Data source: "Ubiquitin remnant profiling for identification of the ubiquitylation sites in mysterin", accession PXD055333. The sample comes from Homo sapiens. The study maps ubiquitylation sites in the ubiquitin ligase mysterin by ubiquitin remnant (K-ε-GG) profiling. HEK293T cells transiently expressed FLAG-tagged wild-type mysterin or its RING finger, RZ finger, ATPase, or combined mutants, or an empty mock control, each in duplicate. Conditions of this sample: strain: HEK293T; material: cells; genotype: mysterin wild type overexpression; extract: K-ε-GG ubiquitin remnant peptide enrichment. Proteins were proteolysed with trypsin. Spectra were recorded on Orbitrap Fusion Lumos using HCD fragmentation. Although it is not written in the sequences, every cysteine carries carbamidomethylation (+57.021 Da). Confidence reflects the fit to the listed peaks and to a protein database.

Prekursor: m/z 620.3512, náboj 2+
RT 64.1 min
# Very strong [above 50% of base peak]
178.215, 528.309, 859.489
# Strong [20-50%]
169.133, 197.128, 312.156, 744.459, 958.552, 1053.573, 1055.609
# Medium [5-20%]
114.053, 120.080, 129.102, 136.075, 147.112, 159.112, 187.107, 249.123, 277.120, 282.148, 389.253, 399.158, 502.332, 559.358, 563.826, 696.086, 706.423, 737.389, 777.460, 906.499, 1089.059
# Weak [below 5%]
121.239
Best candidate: (ac)-AAPVDLELK(gg)K
Reliability: very high, 98%
Alternatives: n/a
Modified residues: acetylation on the N-terminus and a diglycine remnant of ubiquitin on K9 | Formula: C55H94N14O18 | Calculated mass: 1238.6871 Da | Share of listed intensity explained: 55% | Cleavages seen: 8 of 9 | Measured neutral mass: 1238.688 Da | Order not fixed by the main ion series: L6-E7
Peaks accounted for: {"147.11": "y1", "389.25": "y2", "502.33": "y3", "744.46": "y5", "859.49": "y6", "958.55": "y7", "1055.61": "y8", "528.31": "y8 2+", "563.83": "y9 2+", "282.15": "b3", "129.10": "y1-H2O", "169.13": "int(PV-CO)", "197.13": "int(PV)", "312.16": "int(PVD)"}